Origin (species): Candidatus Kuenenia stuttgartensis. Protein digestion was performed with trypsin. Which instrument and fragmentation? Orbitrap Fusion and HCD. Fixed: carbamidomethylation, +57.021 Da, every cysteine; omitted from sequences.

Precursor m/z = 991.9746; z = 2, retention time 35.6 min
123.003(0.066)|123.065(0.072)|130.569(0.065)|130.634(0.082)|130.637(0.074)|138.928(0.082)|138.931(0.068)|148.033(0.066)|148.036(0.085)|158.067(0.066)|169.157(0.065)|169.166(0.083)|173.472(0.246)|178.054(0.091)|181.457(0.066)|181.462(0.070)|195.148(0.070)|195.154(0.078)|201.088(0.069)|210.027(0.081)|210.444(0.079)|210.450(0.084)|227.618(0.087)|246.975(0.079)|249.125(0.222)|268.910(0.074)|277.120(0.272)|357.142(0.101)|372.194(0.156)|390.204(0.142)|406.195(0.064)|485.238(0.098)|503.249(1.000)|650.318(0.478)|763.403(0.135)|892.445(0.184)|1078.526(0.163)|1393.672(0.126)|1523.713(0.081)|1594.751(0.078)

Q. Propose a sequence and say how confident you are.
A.
* EFLAESDLWEIFPGSDK | 99%

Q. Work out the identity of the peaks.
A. 406.195 (y_4), 503.249 (y_5), 650.318 (y_6), 763.403 (y_7), 892.445 (y_8), 1078.526 (y_9), 1393.672 (y_12), 277.120 (b_2), 390.204 (b_3), 485.238 (y_5-H2O), 372.194 (b_3-H2O), 249.125 (a_2), 201.088 (AE internal), 357.142 (PGSD internal)

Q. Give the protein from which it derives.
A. Peptidyl-prolyl cis-trans isomerase ppiD (ppiD, Q1Q206, Kuenenia stuttgartiensis), residues 364 to 380.

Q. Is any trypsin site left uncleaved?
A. Missed sites: 0.